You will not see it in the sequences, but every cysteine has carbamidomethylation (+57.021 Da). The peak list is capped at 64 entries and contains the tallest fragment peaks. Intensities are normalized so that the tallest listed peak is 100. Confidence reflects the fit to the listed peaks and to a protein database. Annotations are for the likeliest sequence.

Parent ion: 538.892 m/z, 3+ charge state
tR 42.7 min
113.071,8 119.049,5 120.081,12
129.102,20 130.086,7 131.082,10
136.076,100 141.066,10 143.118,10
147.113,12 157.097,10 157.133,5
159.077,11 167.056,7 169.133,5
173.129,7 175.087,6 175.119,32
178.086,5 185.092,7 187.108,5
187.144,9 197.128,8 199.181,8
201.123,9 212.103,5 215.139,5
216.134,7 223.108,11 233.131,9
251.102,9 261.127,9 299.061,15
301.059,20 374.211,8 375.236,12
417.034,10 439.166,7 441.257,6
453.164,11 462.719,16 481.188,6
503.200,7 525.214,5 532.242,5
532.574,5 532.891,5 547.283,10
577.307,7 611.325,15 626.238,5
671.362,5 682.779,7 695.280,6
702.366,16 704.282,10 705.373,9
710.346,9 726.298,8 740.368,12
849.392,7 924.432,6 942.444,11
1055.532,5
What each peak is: 136.08 is Imm-Y; 175.12 is y1; 223.11 is a2; 251.10 is b2; 375.24 is y3; 439.17 is y7^2; 525.21 is y9^2; 532.89 is prec-H2O^3; 547.28 is y5; 626.24 is y11^2; 682.78 is y12^2; 710.35 is y6; 726.30 is y13^2
Best hit: YSISDTAEYGDVTR with a calcium ion in place of two protons (+37.947 Da) (unlocalised)
Posterior probability: 90%
Precursor neutral mass: 1613.654 Da

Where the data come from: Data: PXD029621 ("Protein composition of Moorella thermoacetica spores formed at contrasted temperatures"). In terms of species, the sample is from Moorella thermoacetica ATCC 39073. The sample: strain: ATCC 39073; material: spores; treatment: sporulation at 55 °C; medium: meat liver agar; extract: total spore protein extract. Proteolysis was carried out with trypsin. Instrument: Exactive Plus (fragmentation by HCD).